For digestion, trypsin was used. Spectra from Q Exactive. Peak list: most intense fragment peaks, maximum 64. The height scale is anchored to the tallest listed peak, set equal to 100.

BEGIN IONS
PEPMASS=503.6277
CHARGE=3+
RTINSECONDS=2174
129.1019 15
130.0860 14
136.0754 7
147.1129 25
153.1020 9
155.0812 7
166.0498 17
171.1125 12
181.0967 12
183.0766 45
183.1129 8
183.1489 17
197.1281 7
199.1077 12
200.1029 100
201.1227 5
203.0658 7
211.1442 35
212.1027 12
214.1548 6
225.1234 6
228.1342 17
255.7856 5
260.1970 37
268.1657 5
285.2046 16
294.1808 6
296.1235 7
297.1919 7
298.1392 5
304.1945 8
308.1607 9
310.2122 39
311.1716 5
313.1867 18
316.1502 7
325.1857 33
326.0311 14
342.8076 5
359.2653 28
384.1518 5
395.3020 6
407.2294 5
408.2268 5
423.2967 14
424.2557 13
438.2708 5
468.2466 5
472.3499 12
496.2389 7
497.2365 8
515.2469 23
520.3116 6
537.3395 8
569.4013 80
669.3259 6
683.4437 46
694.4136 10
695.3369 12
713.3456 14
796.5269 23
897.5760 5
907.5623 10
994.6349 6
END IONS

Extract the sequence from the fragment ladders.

Precursor (3+) at m/z 503.6277: neutral mass 1507.861 Da.

From the C-terminus, the y series, with water plus one proton (19.018) as its origin:
y1 147.1129: +128.0951 = K
y2 260.1970: +113.0841 = L/I
y3 359.2653: +99.0683 = V
y4 472.3499: +113.0846 = L/I
y5 569.4013: +97.0514 = P
y6 683.4437: +114.0424 = N
y7 796.5269: +113.0832 = L/I
y8 897.5760: +101.0491 = T
y9 994.6349: +97.0589 = P
Last y ion to MH+: 514.23 = an unread stretch

Reading the b ions from the N-terminus, with a proton (1.007) as the start:
b2 200.1029: +199.0956 = a gap, perhaps A + Q
b3 313.1867: +113.0838 = L/I
b5 515.2469: +202.0602 = a gap, perhaps A + M, or D + S
b7 713.3456: +198.0987 = a gap, perhaps P + T

These singly charged ions give only part of the sequence: [199.0956]L[202.0602]PTLNPLVLK. Each L may be isoleucine.

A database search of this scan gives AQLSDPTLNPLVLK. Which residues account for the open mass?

199.0956 = AQ (calculated 199.096)
202.0602 = SD (calculated 202.059)
Total: 1507.861 Da calculated, 1507.861 Da from the precursor.

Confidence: very strong
Peak annotations:
| m/z | ion |
|---|---|
| 129.1019 | y1-18 |
| 130.0860 | y1-17 |
| 147.1129 | y1 |
| 171.1125 | int. PT-28 |
| 181.0967 | int. PT-18 |
| 183.0766 | b2-17 |
| 183.1129 | int. LS-18 |
| 183.1489 | int. PL-28 |
| 199.1077 | int. PT |
| 200.1029 | b2 |
| 201.1227 | int. LS |
| 203.0658 | int. SD |
| 211.1442 | int. PL |
| 212.1027 | int. NP |
| 228.1342 | int. LN |
| 260.1970 | y2 |
| 285.2046 | y5^2 |
| 298.1392 | int. LSD-18 |
| 310.2122 | int. PLV |
| 313.1867 | b3 |
| 316.1502 | int. LSD |
| 325.1857 | int. LNP |
| 359.2653 | y3 |
| 423.2967 | int. PLVL |
| 424.2557 | int. NPLV |
| 438.2708 | int. LNPL |
| 472.3499 | y4 |
| 497.2365 | b5-18 |
| 515.2469 | b5 |
| 569.4013 | y5 |
| 683.4437 | y6 |
| 695.3369 | b7-18 |
| 713.3456 | b7 |
| 796.5269 | y7 |
| 897.5760 | y8 |
| 994.6349 | y9 |